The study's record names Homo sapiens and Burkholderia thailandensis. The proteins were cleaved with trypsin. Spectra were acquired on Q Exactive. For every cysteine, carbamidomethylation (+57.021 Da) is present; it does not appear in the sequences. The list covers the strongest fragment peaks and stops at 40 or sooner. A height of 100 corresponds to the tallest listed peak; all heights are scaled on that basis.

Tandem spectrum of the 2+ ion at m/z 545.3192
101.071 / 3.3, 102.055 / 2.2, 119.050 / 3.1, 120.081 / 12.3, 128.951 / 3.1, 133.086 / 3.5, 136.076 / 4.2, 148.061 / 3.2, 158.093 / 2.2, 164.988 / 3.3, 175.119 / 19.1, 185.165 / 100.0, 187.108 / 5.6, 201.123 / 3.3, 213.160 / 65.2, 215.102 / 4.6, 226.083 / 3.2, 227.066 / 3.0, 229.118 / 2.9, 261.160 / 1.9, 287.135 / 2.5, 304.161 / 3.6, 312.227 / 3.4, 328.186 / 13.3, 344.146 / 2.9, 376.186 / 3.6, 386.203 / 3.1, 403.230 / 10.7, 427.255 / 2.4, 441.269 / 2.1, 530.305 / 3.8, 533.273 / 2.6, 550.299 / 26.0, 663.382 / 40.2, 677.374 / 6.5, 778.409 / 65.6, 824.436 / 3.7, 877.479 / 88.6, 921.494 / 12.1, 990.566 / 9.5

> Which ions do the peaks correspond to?
185.165 = a(2), 877.479 = y(7), 778.409 = y(6), 213.160 = b(2), 663.382 = y(5), 550.299 = y(4), 175.119 = y(1), 328.186 = int LVD, 120.081 = immonium F, 403.230 = y(3), 990.566 = y(8), 187.108 = int VD-CO, 215.102 = int VD, 376.186 = int DLF, 304.161 = y(2), 312.227 = b(3), 201.123 = int DL-CO, 386.203 = y(3)-NH3, 229.118 = int DL, 533.273 = y(4)-NH3, 287.135 = y(2)-NH3, 427.255 = b(4), 158.093 = y(1)-NH3, 102.055 = immonium E, 441.269 = int LVDL, 261.160 = int LF

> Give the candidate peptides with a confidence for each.
VLVDLFVER [near certain]

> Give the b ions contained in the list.
b2, b3 and b4.

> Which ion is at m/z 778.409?
m/z 778.409, ion y(6), the last 6 residues (DLFVER), charge 1+.

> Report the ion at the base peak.
The peak at m/z 185.165 is assigned to a(2), which represents the first 2 residues (VL), charge 1+, minus CO.

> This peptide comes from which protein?
Adenine phosphoribosyltransferase (apt, Q2T199, Burkholderia thailandensis), residues 48 to 56.